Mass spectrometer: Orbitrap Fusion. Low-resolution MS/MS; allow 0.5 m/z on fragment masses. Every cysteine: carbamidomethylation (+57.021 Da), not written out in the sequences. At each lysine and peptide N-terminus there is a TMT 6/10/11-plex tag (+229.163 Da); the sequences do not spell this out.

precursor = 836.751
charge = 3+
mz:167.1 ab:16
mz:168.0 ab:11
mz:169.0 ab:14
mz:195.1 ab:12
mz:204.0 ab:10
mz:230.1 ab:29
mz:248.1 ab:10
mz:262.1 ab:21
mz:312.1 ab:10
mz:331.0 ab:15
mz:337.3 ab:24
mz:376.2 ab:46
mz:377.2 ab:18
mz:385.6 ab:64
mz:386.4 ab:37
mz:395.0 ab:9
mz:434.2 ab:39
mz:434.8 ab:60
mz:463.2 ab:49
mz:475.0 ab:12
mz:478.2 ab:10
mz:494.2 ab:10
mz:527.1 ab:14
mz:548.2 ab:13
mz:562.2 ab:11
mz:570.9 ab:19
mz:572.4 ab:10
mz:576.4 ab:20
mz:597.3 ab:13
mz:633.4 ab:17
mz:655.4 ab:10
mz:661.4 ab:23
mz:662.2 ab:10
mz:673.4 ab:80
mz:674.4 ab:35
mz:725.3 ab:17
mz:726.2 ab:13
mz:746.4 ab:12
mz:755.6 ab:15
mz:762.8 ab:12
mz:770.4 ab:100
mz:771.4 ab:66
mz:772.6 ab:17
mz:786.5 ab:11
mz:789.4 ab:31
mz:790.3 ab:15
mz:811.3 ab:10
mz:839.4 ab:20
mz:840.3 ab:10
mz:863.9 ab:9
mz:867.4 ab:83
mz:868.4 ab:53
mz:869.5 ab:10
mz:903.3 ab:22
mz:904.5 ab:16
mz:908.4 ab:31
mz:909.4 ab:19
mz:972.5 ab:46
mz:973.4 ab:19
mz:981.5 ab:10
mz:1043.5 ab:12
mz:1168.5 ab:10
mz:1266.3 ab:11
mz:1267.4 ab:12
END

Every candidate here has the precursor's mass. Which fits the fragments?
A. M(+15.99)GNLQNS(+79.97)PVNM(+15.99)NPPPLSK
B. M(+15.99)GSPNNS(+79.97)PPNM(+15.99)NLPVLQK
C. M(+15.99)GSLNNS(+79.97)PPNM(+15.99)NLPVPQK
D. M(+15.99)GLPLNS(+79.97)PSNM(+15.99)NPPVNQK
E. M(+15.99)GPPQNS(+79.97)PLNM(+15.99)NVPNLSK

Candidate A: M(+15.99)GNLQNS(+79.97)PVNM(+15.99)NPPPLSK. The counts of b and y ions that match are 16 for A, 3 for B, 3 for C, 4 for D and 5 for E.

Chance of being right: 99%
Ion assignments: {"337.3": "y4++", "376.2": "y1", "385.6": "y5++", "434.2": "b2", "463.2": "y2", "548.2": "b3", "576.4": "y3", "661.4": "b4", "662.2": "b4 M+1", "673.4": "y4", "674.4": "y4 M+1", "770.4": "y5", "789.4": "b5", "790.3": "b5 M+1", "867.4": "y6", "868.4": "y6 M+1", "903.3": "b6", "904.5": "b6 M+1", "972.5": "b7-H3PO4", "973.4": "b7-H3PO4 M+1", "981.5": "y7 or y15++", "1168.5": "b9-H3PO4"}